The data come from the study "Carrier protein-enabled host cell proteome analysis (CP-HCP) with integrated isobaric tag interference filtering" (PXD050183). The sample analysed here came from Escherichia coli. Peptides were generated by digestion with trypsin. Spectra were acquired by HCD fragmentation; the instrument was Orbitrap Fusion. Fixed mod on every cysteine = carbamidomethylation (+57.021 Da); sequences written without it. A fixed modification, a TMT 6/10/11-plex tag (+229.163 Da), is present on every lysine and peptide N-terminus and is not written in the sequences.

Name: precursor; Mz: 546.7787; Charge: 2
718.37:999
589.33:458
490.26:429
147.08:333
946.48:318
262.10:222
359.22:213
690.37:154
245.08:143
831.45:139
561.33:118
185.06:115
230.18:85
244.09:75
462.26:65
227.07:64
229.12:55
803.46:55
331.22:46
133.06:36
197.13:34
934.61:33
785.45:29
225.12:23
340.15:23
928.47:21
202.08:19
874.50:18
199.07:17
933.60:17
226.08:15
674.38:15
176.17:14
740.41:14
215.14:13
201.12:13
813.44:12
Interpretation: EMVELDQ
Match confidence: 99%
Other contenders: none found
Modified residues: only the fixed ones
Bonds covered: 6 of 6
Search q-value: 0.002
Residues whose order the peaks leave open: none
Assignments: [(147.08, "y1"), (262.10, "y2"), (359.22, "b1"), (490.26, "b2"), (589.33, "b3"), (718.37, "b4"), (831.45, "b5"), (946.48, "b6"), (244.09, "y2-H2O"), (245.08, "y2-NH3"), (813.44, "b5-H2O"), (928.47, "b6-H2O"), (331.22, "a1"), (462.26, "a2"), (561.33, "a3"), (690.37, "a4"), (803.46, "a5"), (201.12, "internal-VE-CO"), (229.12, "internal-VE")]